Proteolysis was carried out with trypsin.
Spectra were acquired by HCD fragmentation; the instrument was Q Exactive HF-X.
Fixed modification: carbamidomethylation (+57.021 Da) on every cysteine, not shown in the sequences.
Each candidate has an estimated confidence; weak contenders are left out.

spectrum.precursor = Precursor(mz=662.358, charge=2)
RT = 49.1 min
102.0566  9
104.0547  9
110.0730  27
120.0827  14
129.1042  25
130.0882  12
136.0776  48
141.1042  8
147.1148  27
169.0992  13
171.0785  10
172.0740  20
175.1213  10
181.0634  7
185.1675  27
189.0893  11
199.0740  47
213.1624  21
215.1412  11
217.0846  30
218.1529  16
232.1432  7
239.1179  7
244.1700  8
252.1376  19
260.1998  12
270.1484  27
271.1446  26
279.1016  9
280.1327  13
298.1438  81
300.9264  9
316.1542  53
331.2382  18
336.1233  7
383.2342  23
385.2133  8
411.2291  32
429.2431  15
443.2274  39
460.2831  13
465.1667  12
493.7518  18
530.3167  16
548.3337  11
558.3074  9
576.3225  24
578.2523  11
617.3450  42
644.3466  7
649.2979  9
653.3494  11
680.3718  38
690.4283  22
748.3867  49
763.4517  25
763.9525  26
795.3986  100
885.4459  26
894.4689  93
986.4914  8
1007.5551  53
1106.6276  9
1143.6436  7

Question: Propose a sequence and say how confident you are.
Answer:
- [Gln->pyro-Glu]-QLLTHMSGIQGR | almost certain

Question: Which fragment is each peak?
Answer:
mz,ion
104.0547,M immonium
110.0730,H immonium
175.1213,y1
232.1432,y2
443.2274,y8^2+
493.7518,y9^2+
530.3167,y5
558.3074,b5-H2O
576.3225,b5
617.3450,y6
653.3494,prec-H2O^2+
748.3867,y7
885.4459,y8
986.4914,y9

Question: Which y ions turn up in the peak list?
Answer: y1, y2, y5, y6, y7, y8 and y9.

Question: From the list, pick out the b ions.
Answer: b5.

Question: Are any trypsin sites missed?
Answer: It has none.